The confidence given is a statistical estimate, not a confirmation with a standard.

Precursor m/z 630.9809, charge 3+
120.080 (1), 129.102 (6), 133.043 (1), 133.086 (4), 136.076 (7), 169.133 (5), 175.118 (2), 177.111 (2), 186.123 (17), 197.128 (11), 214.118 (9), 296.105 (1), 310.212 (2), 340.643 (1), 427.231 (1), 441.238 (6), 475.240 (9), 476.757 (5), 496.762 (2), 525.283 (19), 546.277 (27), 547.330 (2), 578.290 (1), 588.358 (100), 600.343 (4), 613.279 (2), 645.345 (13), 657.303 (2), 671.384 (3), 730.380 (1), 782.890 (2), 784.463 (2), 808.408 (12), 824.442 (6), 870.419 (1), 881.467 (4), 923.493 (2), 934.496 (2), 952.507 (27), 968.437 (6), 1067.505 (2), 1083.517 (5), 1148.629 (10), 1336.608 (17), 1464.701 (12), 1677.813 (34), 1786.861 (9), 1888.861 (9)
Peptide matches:
1. NVNVKPGDVC[Carbamidomethyl]YVAGWGR: almost certain
Mods: carbamidomethylation on C10
Monoisotopic mass: 1889.9207 Da
Error: +0.1 ppm
Explained intensity: 41%
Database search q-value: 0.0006
Protein match: Granzyme B(G,H) (Gzmb, P04187)
Position in protein: 133-149
Species: Mus musculus
Neutral mass: 1889.921 Da
Ions assigned: 1677.813 -> y15; 546.277 -> y5; 1336.608 -> y12; 186.123 -> a2; 645.345 -> y6; 1464.701 -> y13; 808.408 -> y7; 214.118 -> b2; 475.240 -> y4; 136.076 -> imm(Y); 968.437 -> y8; 1083.517 -> b10; 175.118 -> y1; 923.493 -> b9; 1067.505 -> y9; 427.231 -> b4; 133.043 -> imm(C(cam))

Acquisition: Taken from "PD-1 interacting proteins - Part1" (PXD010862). The sample is from Mus musculus. Short-term expanded CD4+ T cells were lysed in n-dodecyl-β-maltoside buffer. Affinity purification was on Strep-Tactin beads with D-biotin elution, then tryptic digestion. Analysis was on an Orbitrap Fusion Lumos using DDA HCD for the spectral library and SWATH-MS for quantification. Sample conditions: material: CD4+ effector T cells; extract: Strep-Tactin affinity purification of PD-1 complexes. The digest was prepared with trypsin. Acquired on Orbitrap Fusion Lumos. Peaks come from MaxQuant's processed lists, in which most multiply charged fragments are given as 1+.